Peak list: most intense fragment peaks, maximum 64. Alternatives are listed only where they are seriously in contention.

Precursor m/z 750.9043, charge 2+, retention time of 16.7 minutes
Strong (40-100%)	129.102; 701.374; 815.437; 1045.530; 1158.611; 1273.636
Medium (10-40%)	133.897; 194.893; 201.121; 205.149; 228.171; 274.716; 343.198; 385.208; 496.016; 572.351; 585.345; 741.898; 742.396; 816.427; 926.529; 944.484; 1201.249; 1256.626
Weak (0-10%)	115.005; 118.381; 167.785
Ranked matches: {"VKDLTENEVNALR": "99%"}
Precursor error: -0.2 ppm
Bond coverage: 7 of 12
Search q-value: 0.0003
Protein: Small ribosomal subunit protein uS13 (rpsM, A0A4P9C8H4)
Species: Eubacterium maltosivorans
Fragment assignments:
228.17: b2
343.20: b3
572.35: y5
701.37: y12^2
741.90: parent-H2O^2
742.40: parent-NH3^2
815.44: y7
944.48: y8
1045.53: y9
1158.61: y10
1256.63: y11-NH3
1273.64: y11

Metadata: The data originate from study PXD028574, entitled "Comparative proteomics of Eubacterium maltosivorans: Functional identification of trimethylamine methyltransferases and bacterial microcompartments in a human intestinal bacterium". Sampled organism(s): Eubacterium maltosivorans. Sample details: material: cells; medium: basal medium with 2.5 g/L peptone and 2.5 g/L yeast extract; treatment: carnitine; dose: 20 mM; time: late exponential phase. Protease for the digest: trypsin. How were the spectra acquired? On Orbitrap Exploris 480, using HCD.